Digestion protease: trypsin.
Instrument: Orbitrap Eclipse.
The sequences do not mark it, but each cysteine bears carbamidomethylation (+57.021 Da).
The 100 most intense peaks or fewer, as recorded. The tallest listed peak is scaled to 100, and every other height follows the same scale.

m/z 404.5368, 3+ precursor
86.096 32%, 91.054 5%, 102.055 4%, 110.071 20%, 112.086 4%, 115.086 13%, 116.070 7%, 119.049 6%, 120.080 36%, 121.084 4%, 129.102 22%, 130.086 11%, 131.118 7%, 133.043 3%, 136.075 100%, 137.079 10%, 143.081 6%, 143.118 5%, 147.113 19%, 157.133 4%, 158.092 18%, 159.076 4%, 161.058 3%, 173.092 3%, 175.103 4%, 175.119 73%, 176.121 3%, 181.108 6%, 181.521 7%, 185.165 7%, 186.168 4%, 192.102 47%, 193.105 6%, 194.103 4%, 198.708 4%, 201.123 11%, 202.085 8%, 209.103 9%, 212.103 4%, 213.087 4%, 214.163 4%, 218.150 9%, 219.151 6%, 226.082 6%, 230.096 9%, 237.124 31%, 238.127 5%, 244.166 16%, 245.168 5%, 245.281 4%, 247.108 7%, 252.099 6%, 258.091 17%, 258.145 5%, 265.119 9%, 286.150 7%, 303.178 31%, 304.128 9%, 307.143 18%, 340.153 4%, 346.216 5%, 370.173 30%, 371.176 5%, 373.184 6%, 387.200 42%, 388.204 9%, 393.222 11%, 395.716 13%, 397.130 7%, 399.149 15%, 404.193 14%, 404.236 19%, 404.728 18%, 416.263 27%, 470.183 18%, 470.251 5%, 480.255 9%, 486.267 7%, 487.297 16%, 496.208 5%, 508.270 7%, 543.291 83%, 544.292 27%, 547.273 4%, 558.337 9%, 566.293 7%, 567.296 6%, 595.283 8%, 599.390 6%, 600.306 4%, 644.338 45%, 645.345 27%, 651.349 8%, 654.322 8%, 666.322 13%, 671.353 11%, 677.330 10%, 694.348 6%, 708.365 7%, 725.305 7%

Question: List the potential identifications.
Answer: TCHAPSAALGAR - 0.99

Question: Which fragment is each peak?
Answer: [(86.096, "imm L/I"), (110.071, "imm H"), (112.086, "imm R-NH3"), (133.043, "imm C(cam)"), (158.092, "y1-NH3"), (175.119, "y1"), (176.121, "y1 isotope"), (286.150, "y3-NH3"), (303.178, "y3"), (399.149, "b3"), (416.263, "y4"), (470.183, "b4"), (487.297, "y5"), (558.337, "y6"), (725.305, "b7")]